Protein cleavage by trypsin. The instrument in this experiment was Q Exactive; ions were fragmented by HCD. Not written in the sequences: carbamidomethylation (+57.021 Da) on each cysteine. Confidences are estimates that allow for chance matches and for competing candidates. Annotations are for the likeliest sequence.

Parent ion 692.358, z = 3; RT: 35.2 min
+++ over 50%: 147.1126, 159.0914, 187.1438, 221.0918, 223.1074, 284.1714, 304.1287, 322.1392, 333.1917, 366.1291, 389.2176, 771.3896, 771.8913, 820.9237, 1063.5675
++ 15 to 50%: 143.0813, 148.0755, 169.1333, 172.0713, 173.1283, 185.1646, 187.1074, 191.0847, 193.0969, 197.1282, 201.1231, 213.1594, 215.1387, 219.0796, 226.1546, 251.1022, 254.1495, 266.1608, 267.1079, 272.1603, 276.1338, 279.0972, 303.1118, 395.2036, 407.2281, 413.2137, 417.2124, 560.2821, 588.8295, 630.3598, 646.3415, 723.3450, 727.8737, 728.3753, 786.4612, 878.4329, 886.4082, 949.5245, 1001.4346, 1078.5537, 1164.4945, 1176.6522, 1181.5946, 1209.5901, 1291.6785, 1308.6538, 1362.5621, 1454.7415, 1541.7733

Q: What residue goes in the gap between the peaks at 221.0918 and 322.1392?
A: gap=101.0474; residue=threonine (T); residue mass=101.0477

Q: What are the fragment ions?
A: 147.11 = y1; 159.09 = W immonium; 173.13 = SL-CO internal; 185.16 = IV-CO internal; 187.11 = VS internal; 187.14 = TI-CO internal; 193.10 = a2; 197.13 = TI-H2O internal; 201.12 = SL internal; 213.16 = IV internal; 215.14 = TI internal; 221.09 = b2; 223.11 = SY-CO internal; 251.10 = SY internal; 254.15 = GTI-H2O internal; 272.16 = GTI internal; 279.10 = YD internal; 304.13 = b3-H2O; 322.14 = b3; 333.19 = y2; 366.13 = SYD internal; 417.21 = b4-H2O; 588.83 = y9^2+; 630.36 = y5; 646.34 = y10^2+; 727.87 = y11^2+; 728.38 = y11^2+ iso1; 771.39 = y12^2+; 771.89 = y12^2+ iso1; 786.46 = y6; 820.92 = y13^2+; 949.52 = y7; 1063.57 = y8; 1176.65 = y9; 1291.68 = y10; 1454.74 = y11; 1541.77 = y12

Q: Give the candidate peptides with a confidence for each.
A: YGTIVSYDLNYRPSLWK
Reliability: 0.99

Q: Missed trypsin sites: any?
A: None present.

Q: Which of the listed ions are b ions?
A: b2 and b3.

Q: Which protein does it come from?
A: PfkB domain protein (Cst_c08190, L7VMX6, Thermoclostridium stercorarium), residues 179 to 195.